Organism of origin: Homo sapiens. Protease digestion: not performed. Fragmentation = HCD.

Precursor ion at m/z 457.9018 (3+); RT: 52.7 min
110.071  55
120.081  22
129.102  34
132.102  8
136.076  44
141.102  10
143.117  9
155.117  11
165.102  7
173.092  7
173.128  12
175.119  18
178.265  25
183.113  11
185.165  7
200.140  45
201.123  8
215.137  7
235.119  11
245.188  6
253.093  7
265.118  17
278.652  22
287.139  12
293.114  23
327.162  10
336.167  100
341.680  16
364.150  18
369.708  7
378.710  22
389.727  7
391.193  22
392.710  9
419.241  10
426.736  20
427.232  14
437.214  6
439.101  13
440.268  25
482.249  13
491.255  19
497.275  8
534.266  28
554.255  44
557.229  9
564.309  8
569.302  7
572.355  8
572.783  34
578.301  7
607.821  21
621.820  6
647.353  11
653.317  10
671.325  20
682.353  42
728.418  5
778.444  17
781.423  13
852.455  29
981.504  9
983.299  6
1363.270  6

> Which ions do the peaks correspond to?
175.119 (y1 +R), 554.255 (y4 +YSE), 682.353 (y5 +K), 341.680 (y5 2+), 781.423 (y6 +V), 852.455 (y7 +A), 426.736 (y7 2+), 572.783 (y9 2+ +YE), 391.193 (b3 +NIY), 981.504 (b8), 491.255 (b8 2+), 287.139 (y2-NH3), 482.249 (b8-H2O 2+), 200.140 (a2), 364.150 (internal YEA), 136.076 (imm Y)

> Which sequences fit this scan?
NIYEAVKYSER (very high)

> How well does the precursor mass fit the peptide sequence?
theoretical_mz=457.9016; error=+0.4 ppm.

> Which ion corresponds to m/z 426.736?
The ion y7 2+ gives the peak at m/z 426.736; it corresponds to the last 7 residues (AVKYSER), charge 2+.

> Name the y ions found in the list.
y1, y4, y5, y6, y7 and y9.